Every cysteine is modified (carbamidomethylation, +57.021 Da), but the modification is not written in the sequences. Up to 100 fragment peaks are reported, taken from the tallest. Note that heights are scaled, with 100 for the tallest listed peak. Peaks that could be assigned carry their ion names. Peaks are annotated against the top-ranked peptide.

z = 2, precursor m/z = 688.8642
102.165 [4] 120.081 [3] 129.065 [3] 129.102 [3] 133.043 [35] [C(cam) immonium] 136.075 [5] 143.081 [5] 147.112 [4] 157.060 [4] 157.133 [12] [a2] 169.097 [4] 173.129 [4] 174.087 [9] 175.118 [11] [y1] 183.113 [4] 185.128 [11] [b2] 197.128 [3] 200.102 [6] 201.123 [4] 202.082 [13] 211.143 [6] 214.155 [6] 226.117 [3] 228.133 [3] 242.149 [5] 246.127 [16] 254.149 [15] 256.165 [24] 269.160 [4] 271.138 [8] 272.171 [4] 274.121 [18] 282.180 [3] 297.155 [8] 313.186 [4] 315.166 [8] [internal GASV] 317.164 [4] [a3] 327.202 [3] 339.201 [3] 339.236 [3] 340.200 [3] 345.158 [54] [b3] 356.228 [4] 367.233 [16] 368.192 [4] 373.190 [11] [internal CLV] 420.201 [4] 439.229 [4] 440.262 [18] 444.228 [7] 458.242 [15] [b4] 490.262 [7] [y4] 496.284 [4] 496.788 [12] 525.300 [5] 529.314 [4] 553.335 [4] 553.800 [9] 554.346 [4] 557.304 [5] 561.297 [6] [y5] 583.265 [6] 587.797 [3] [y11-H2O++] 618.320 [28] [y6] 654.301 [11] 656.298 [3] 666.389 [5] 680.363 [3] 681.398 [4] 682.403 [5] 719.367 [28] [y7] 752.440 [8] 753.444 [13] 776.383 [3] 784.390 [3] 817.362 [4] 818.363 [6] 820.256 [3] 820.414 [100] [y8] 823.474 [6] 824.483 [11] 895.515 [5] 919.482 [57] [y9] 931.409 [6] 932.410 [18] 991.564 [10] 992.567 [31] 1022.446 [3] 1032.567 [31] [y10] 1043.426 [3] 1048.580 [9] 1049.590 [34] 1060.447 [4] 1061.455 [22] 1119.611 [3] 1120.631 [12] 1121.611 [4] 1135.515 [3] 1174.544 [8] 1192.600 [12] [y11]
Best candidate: ALCLVTTGASVER
Posterior probability: 99%
PTMs: only the fixed ones | Formula: C57H101N17O20S | Intensity explained: 42% | Cleavages seen: 9 of 12 | Precursor neutral mass: 1375.714 Da | Order not shown by the fragments: A1-L2, S10-E12
Further peaks fit a co-eluting peptide: AALAGPAAAQIPAPR (2+), giving b2 143.081, b3 256.165, y2 272.171, b4 327.202, y4 440.262, y6 681.398, y7 752.440, y8 823.474, y10 991.564, y11 1048.580

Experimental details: Biological source: Marchantia polymorpha. Sample details: run type: fraction series; material: thallus with rhizoids; pooled conditions: Tak-1, Tak-2, Mpfer-1, Mpmri-1; extract: strong cation exchange fractionation; fraction: SCX fraction 5. Peptides were generated by digestion with trypsin. MS/MS on Q Exactive Plus, fragmentation by HCD.